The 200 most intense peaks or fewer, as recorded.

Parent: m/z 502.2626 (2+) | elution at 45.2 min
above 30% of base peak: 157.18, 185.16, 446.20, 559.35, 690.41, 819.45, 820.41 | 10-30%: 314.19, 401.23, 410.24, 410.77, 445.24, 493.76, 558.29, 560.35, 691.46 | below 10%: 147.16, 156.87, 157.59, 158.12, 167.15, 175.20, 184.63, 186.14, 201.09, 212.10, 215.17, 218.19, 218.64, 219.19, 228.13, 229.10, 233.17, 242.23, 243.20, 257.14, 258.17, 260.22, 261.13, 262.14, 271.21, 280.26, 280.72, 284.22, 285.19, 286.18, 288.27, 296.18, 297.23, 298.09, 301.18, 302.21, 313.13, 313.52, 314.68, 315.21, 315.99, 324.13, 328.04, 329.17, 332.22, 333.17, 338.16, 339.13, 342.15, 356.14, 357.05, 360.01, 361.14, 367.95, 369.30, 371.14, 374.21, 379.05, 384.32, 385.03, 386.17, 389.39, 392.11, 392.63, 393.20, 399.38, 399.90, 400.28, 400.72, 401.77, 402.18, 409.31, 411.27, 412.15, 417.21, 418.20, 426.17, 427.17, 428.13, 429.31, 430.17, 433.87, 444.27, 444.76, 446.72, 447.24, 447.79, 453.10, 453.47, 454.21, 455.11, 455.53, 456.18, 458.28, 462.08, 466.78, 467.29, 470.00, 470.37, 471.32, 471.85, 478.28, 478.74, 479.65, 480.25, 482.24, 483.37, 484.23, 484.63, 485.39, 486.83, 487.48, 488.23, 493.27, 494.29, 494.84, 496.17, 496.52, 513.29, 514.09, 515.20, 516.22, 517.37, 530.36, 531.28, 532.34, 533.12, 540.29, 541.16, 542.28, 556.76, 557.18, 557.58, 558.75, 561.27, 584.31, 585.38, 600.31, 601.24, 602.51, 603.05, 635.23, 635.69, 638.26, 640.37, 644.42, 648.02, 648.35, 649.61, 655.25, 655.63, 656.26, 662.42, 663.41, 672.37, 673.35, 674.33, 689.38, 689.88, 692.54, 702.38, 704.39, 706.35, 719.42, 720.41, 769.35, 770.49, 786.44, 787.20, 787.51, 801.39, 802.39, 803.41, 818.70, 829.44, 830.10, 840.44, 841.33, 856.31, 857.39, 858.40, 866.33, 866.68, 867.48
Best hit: AIEMLNNAK
Probability: 99%
Chemical formula: C42H74N12O14S
Precursor mass error: -6.1 ppm
Explained intensity: 73%
From protein: DUF6815 domain-containing protein (AB1Y20_002247, A0AB34J8L2)
Residues: 470-478
Taxon: Prymnesium parvum
Neutral mass: 1002.511 Da
Order taken from the database: none
Peak labels: 218.19 y2, 332.22 y3, 446.20 y4, 559.35 y5, 690.41 y6, 819.45 y7, 410.24 y7(2+), 466.78 y8(2+), 185.16 b2, 314.19 b3, 445.24 b4, 558.29 b5, 672.37 b6, 786.44 b7, 857.39 b8, 802.39 y7-17, 401.23 y7-18(2+), 157.18 a2, 417.21 a4, 530.36 a5, 493.27 precursor-18(2+), 560.35 y5+i, 673.35 b6+i, 691.46 y6+i, 803.41 y7-17+i, 820.41 y7+i

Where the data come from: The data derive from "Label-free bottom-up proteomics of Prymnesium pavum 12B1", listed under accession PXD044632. The sample under study is from Prymnesium parvum. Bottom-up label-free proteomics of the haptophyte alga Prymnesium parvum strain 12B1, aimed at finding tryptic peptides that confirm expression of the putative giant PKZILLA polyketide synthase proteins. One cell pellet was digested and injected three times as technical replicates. The proteins had been digested by trypsin. The fragmentation method was CID, and the measurements were made on Orbitrap Fusion. Fragment m/z values are accurate only to about 0.5.